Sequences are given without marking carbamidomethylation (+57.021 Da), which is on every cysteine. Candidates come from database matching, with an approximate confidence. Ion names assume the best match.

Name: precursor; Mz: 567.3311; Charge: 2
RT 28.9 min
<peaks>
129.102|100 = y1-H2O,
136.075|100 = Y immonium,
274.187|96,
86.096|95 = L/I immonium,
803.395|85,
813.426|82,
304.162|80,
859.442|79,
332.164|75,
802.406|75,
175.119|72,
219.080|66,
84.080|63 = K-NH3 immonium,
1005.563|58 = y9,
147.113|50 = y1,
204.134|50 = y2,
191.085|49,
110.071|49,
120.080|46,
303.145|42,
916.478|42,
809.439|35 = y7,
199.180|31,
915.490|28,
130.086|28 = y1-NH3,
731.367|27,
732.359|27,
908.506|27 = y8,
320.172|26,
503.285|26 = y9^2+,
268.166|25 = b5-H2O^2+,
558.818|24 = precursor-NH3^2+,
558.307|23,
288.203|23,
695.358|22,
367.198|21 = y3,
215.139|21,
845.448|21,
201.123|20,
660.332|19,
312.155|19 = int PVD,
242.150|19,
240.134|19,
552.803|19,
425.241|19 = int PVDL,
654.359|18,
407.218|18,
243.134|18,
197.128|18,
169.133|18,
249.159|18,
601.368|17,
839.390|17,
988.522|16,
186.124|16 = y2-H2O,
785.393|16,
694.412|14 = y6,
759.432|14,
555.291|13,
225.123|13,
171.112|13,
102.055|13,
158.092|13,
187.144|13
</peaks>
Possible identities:
1. KPVDLTIYGK - 99%
Elemental formula: C53H88N12O15
Monoisotopic mass: 1132.6492 Da
Precursor mass error: -1.4 ppm
Bonds covered: 7 of 9
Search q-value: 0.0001
Precursor neutral mass: 1132.648 Da
Order taken from the database: L5-I7
Further peaks fit a co-eluting peptide: M(+15.99)AIAALENER/2 at m/z 567.28, with 175.119 (y1), 219.080 (b2), 304.162 (y2), 332.164 (b3), 660.332 (y5), 731.367 (y6), 802.406 (y7), 915.490 (y8)

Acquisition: Sample: Prevotella intermedia ATCC 25611 = DSM 20706. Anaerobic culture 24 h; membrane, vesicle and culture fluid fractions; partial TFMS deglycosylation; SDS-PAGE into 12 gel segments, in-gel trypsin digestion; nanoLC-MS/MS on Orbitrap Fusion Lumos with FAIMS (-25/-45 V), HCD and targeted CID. Protein cleavage by trypsin. Spectra were acquired on Orbitrap Fusion Lumos.